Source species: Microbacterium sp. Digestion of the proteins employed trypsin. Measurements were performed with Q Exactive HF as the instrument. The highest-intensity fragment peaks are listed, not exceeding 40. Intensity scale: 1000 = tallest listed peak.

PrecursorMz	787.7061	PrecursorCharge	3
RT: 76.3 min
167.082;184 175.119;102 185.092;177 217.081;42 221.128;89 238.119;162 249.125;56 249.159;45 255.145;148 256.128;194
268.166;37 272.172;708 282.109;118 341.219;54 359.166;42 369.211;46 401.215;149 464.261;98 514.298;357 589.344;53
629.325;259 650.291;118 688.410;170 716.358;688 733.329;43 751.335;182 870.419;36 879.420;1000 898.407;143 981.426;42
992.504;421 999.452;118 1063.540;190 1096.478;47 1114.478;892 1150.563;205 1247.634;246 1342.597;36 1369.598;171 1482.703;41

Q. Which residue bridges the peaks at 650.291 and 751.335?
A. A gap of 101.044 fits threonine (T), residue mass 101.048.

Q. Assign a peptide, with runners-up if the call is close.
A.
* SRDQYTFTDPSALYSDIEPR (0.99)

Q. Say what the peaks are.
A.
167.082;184 [int. PS-18] 175.119;102 [y1] 185.092;177 [int. PS] 217.081;42 [int. TD] 221.128;89 [int. TF-28] 238.119;162 [int. PSA-18] 249.125;56 [int. TF] 249.159;45 [unknown] 255.145;148 [y2-17] 256.128;194 [int. PSA]
268.166;37 [unknown] 272.172;708 [y2] 282.109;118 [unknown] 341.219;54 [unknown] 359.166;42 [b3] 369.211;46 [int. PSAL] 401.215;149 [y3] 464.261;98 [unknown] 514.298;357 [y4] 589.344;53 [unknown]
629.325;259 [y5] 650.291;118 [b5] 688.410;170 [unknown] 716.358;688 [y6] 733.329;43 [b6-18] 751.335;182 [b6] 870.419;36 [unknown] 879.420;1000 [y7] 898.407;143 [b7] 981.426;42 [unknown]
992.504;421 [y8] 999.452;118 [b8] 1063.540;190 [y9] 1096.478;47 [b9-18] 1114.478;892 [b9] 1150.563;205 [y10] 1247.634;246 [y11] 1342.597;36 [unknown] 1369.598;171 [b12] 1482.703;41 [unknown]